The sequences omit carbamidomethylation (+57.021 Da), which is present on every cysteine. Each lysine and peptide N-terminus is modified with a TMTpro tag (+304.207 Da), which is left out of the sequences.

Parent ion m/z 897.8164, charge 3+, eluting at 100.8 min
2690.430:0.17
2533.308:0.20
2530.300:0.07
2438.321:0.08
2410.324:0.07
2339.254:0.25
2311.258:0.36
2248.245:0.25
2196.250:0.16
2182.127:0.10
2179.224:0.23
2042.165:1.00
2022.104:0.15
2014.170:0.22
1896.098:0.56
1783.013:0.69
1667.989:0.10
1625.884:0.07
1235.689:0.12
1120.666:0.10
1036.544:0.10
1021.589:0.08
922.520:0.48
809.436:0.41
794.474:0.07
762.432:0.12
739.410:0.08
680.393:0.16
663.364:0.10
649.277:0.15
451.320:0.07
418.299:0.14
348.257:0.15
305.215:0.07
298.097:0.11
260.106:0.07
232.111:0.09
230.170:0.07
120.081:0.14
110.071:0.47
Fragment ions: 649.28 y5 | 418.30 b1 | 680.39 b3 | 809.44 b4 | 922.52 b5 | 1021.59 b6 | 1120.67 b7 | 1235.69 b8 | 1667.99 b9 | 1783.01 b10 | 1896.10 b11 | 232.11 int. CV-CO | 260.11 int. CV | 298.10 int. HC | 663.36 int. DKD | 762.43 int. VDKD | 110.07 imm(H) | 120.08 imm(F) | 305.22 tag ion
Candidate sequences:
1) LFDELVVDKDLFHCVSF: very high
Calculated mass: 2690.4275 Da; Bond coverage: 11 of 16; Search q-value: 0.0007; Observed mass: 2690.427 Da; Cleavage: one end was not made by the enzyme; Residues whose order the peaks leave open: F2-D3, H13-F17

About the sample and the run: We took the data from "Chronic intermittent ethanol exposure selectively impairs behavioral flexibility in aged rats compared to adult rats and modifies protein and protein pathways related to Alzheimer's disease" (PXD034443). This sample is of Rattus norvegicus origin. Digestion protease: trypsin. MS/MS acquired on Q Exactive HF.